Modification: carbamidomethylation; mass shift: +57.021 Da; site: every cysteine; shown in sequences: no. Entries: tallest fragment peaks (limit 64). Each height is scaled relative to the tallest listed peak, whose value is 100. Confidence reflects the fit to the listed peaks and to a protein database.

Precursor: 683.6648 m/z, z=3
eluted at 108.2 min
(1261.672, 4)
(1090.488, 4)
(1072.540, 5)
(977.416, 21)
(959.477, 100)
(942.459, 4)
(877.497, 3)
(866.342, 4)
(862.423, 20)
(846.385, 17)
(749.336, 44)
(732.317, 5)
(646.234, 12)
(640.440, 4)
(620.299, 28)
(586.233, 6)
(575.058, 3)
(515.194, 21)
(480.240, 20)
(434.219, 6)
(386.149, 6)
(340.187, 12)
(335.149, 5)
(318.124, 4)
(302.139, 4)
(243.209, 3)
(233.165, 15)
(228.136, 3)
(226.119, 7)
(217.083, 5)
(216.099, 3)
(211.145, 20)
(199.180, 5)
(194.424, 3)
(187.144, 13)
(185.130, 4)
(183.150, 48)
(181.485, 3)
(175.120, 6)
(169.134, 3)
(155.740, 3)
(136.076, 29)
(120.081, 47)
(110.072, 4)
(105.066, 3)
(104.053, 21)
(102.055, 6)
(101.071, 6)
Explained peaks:
  175.120 y1+
  335.149 y2+
  434.219 y3+
  620.299 y4+
  749.336 y5+
  862.423 y6+
  959.477 y7+
  480.240 y7++
  1072.540 y8+
  846.385 b7+
  977.416 b8+
  1090.488 b9+
  318.124 y2-NH3+
  302.139 y4-NH3++
  732.317 y5-NH3+
  942.459 y7-NH3+
  233.165 a2+
  183.150 internal-IP-CO
  185.130 internal-IA
  211.145 internal-IP
  226.119 internal-PQ
  340.187 internal-PIE
  386.149 internal-PQC
  515.194 internal-PQCE
  646.234 internal-PQCEM
  101.071 immonium Q
  102.055 immonium E
  104.053 immonium M
  120.081 immonium F
Hits:
#1 FIAPQCEMIPIEWVCR, very strong, 99%
Monoisotopic mass: 2047.9682 Da; Share of listed intensity explained: 83%; Protein's organism: Homo sapiens; Stretches of unproven order: F1-E7

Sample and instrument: Sample from Homo sapiens. Conditions of this sample: material: cultured cells; method: SILAC triplex (light, medium, heavy), Q Exactive HCD DDA; mixed cell types: embryonic stem cells, embryonic stem cell-derived MSC, bone marrow-derived MSC; extract: cytosolic protein fraction; fraction: 2. Fragmentation was done with HCD.